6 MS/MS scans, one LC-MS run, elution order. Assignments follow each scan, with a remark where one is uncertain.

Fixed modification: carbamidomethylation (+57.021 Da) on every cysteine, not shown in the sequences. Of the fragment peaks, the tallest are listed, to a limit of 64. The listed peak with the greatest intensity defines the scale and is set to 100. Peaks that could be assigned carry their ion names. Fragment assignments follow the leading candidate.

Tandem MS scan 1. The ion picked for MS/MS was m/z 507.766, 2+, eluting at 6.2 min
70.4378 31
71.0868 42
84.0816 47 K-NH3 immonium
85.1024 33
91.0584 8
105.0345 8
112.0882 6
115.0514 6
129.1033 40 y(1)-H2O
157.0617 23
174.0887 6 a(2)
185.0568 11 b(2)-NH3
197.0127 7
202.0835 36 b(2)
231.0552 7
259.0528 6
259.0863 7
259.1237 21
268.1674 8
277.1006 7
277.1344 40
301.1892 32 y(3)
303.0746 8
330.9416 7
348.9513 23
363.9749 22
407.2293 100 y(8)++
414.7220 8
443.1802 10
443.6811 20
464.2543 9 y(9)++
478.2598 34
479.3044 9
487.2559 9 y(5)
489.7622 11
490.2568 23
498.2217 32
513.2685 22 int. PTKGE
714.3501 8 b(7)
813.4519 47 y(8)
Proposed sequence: SNPTKGEPGK, probability 0.50

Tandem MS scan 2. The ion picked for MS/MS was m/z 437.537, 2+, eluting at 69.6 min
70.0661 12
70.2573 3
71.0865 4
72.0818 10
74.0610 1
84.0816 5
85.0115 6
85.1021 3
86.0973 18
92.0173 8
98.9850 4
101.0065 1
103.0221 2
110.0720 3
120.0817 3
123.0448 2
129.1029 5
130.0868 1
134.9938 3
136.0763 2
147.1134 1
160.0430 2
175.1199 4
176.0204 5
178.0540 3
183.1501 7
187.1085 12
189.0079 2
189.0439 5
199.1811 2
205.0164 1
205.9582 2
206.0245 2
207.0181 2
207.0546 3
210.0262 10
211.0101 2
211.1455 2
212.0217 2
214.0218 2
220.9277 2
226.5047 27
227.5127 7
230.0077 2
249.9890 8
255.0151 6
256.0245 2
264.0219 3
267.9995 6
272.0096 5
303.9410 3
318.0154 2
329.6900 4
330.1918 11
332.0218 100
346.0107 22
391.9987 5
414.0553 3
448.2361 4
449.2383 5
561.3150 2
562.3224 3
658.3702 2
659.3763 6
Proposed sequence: no reliable match

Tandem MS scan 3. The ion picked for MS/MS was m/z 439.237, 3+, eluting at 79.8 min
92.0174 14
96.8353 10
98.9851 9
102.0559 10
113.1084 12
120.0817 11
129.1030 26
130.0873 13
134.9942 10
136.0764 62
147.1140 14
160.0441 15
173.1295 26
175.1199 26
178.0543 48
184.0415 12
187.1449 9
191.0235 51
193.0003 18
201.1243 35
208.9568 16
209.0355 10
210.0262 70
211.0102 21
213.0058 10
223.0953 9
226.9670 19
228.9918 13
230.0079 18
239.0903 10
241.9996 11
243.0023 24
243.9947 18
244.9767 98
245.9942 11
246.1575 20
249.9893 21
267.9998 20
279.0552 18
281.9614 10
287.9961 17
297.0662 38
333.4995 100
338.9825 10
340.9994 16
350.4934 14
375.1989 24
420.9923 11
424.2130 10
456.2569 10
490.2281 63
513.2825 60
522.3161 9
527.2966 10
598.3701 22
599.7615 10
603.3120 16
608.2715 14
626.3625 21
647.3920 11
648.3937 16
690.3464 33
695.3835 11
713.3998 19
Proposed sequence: no peptide assigned

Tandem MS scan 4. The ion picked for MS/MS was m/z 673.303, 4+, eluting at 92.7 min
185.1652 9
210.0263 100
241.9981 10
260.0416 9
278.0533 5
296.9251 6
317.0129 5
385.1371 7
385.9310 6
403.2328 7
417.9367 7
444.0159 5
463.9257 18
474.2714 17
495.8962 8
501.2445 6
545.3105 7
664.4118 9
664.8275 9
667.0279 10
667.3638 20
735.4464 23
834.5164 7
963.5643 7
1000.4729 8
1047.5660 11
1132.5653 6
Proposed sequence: not identified

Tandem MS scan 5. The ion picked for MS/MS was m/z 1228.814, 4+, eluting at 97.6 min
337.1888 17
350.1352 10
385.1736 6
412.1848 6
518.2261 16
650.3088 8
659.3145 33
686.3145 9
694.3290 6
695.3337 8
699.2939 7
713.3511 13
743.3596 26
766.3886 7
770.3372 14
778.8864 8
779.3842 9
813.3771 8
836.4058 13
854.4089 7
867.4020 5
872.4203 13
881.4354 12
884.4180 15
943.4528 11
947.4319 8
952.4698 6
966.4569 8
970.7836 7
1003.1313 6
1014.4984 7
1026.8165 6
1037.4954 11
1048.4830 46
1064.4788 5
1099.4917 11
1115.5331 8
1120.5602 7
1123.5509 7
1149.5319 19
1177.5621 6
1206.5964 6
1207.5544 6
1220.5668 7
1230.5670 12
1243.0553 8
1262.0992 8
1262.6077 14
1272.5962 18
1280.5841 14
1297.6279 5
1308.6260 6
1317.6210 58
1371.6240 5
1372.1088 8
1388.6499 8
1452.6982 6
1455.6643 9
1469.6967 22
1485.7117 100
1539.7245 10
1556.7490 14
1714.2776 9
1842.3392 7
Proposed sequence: unassigned

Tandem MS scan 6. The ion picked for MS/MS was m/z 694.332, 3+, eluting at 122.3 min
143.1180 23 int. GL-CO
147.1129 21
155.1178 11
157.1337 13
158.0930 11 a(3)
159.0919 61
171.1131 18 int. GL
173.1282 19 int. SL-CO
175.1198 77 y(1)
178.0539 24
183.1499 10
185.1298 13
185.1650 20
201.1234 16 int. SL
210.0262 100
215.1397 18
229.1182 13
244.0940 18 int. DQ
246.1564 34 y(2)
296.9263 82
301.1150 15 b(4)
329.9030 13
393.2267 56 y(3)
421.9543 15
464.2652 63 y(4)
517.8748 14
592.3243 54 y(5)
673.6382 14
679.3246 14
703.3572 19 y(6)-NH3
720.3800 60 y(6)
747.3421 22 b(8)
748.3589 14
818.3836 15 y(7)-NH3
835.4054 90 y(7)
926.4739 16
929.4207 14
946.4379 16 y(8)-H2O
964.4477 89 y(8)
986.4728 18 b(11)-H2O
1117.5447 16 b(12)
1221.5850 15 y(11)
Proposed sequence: AGGDFEGLLGSLEDQQAFAR, probability 0.90
Share of listed intensity explained: 61% | Backbone bonds with an ion: 11 of 19 | Order not shown by the fragments: A1-D4, F5-L8, G10-L12

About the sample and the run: Digestion enzyme: trypsin. Which instrument? Q Exactive.